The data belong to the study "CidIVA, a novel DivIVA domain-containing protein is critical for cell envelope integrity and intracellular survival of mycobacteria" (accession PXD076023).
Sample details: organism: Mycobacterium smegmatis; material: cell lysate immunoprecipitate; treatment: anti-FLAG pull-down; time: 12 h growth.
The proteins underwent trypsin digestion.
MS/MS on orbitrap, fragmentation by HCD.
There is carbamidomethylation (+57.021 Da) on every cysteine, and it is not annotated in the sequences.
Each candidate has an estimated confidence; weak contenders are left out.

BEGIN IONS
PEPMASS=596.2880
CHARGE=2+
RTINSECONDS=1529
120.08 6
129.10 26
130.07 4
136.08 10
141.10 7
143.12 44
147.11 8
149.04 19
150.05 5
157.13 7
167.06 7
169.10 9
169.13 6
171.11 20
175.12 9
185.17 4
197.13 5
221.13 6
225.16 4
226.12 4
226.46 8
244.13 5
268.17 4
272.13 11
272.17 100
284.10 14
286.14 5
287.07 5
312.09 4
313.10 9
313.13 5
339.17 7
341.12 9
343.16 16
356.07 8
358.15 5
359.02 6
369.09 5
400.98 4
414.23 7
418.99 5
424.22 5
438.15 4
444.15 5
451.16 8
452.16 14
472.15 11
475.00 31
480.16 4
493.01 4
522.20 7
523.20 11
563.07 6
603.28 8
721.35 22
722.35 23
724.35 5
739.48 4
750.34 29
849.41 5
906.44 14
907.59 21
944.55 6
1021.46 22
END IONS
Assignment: AVDGVFTDDPR (99%)
Chemical formula: C51H78N14O19 | Theoretical neutral mass: 1190.5568 Da | Mass error: +3.9 ppm | Matched intensity: 41% | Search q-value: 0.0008 | Measured neutral mass: 1190.561 Da | Residues whose order the peaks leave open: A1-V2, T7-D9
Interpreted peaks: imm. F (120.08) | a2+ (143.12) | b2+ (171.11) | y1+ (175.12) | int VDG (272.13) | y2+ (272.17) | b3+ (286.14) | b4+ (343.16) | b5-H2O+ (424.22) | y5+ (603.28) | y6+ (750.34) | y7+ (849.41) | y8+ (906.44) | y9+ (1021.46)